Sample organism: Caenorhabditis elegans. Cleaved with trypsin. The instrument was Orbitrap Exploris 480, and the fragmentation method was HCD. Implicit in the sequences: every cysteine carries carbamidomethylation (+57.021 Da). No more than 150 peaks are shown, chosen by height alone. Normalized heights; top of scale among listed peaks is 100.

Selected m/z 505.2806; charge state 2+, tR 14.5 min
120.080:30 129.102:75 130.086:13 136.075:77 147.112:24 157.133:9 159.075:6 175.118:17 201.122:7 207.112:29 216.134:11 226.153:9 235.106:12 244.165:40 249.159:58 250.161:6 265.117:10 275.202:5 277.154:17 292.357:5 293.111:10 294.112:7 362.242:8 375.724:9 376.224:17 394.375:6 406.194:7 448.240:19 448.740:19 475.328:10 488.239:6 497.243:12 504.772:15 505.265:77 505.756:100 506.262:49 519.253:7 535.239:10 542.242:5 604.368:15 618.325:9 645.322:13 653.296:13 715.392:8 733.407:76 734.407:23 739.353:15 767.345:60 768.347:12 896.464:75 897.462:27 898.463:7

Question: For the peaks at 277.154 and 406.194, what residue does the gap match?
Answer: Delta = 129.040; match: glutamate (E) (residue mass 129.043).

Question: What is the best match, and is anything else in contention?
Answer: IYEELSKK - 99%

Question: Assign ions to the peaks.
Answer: y1 = 147.112; y3 = 362.242; y4 = 475.328; y5 = 604.368; y6 = 733.407; y7 = 896.464; y7++ = 448.740; b2 = 277.154; b3 = 406.194; b4 = 535.239; y1-H2O = 129.102; y1-NH3 = 130.086; y6-H2O = 715.392; a2 = 249.159; LS internal = 201.122; SK internal = 216.134; YE-CO internal = 265.117; YE internal = 293.111; Y immonium = 136.075; a2 13C = 250.161; y6 13C = 734.407; y7 13C = 897.462; y7 13C2 = 898.463